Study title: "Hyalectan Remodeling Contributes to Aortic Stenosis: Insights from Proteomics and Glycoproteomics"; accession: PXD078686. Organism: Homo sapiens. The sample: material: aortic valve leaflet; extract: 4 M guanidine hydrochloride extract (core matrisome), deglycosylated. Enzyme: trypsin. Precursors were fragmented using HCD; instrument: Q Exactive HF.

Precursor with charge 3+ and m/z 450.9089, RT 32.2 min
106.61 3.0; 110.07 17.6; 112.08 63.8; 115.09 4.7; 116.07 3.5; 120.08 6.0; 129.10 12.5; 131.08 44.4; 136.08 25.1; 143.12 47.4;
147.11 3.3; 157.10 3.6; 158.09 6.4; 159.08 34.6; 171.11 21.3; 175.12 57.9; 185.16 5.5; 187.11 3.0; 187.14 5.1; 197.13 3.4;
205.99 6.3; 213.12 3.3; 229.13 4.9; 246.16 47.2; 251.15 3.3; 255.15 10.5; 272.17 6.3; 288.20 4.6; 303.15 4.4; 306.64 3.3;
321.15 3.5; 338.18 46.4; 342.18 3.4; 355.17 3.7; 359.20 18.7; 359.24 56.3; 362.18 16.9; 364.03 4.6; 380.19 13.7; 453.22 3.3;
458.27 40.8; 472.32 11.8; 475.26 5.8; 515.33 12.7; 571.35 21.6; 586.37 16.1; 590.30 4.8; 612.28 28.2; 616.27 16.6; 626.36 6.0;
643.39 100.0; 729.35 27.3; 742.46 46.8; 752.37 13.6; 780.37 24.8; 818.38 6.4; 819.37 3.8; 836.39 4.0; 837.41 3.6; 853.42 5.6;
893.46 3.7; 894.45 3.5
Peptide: YRYEPALVSPR
Conf.: very strong
Competing matches: none
Modified residues: none
Mass error: -3.2 ppm
Backbone bonds with an ion: 7 of 10
Protein: Hyaluronan and proteoglycan link protein 3 (HAPLN3, Q96S86)
Protein positions: 72-82
Organism: Homo sapiens
Order taken from the database: Y1-E4
Ions assigned:
y1 175.12
y2 272.17
y3 359.20
y4 458.27
y5 571.35
b4 612.28
b4++ 306.64
b5++ 355.17
b6 780.37
y1-NH3 158.09
y2-NH3 255.15
y3-NH3 342.18
b2-NH3 303.15
a6 752.37
immonium Y 136.08
Probably co-isolated: SAVGNLALR/2 at m/z 450.77, with b2 159.08, y2 288.20, y3 359.24, y4 472.32, y5 586.37, y6 643.39, y7 742.46